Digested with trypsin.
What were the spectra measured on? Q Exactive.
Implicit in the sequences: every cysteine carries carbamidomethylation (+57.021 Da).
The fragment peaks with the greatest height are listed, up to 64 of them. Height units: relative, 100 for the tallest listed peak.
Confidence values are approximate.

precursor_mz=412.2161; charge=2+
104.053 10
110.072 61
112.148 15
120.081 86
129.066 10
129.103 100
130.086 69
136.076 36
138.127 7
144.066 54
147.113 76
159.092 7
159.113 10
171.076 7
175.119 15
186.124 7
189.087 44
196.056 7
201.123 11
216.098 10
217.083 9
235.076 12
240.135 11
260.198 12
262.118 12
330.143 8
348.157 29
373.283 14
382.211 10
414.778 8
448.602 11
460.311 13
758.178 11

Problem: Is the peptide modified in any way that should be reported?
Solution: Yes, the peptide is modified: oxidation on M3.

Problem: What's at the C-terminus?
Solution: K, that is, lysine.

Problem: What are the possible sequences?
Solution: DTM[Oxidation]SLLK
Chance of being right: 0.99

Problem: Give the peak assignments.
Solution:
imm. M: 104.053
y1-H2O: 129.103
y1-NH3: 130.086
y1: 147.113
a2: 189.087
b2: 217.083
y2: 260.198
int M[Oxidation]SL: 348.157
y3: 373.283
y4: 460.311

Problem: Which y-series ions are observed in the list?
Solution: y1, y2, y3 and y4.

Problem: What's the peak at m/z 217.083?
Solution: m/z 217.083 is b2: the first 2 residues (DT), charge 1+.

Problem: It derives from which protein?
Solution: Acetate kinase (ackA, S5ZP21, Treponema pedis), residues 391 to 397.

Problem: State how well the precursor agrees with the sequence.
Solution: The expected m/z is 412.2151, making the error +2.4 ppm.